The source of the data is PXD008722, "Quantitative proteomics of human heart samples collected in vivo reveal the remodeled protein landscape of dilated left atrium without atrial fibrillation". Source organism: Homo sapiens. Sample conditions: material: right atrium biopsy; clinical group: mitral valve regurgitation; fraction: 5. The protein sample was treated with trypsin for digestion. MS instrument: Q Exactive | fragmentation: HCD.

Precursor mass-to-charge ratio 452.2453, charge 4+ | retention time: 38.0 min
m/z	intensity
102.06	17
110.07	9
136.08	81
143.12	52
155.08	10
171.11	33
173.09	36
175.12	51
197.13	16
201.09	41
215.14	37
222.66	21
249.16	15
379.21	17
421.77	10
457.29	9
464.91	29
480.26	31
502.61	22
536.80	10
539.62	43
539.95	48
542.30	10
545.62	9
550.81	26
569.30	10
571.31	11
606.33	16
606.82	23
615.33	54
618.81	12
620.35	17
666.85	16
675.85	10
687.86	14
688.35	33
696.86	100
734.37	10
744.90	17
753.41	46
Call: KDLVDYITTHYKGPR (prob. 98%)
Chemical formula: C82H128N22O24
Intensity explained: 23%
Bond coverage: 7 of 14
Protein match: Mitochondrial-processing peptidase subunit beta (PMPCB, O75439)
Position in protein: 224-238
Taxon: Homo sapiens
Stretches of unproven order: K1-D5, K12-P14
Peak annotations: 110.07 (H immonium), 136.08 (Y immonium), 175.12 (y1), 379.21 (y6^2), 457.29 (y4), 480.26 (y8^2), 536.80 (y9^2), 571.31 (b5), 620.35 (y5), 734.37 (b6)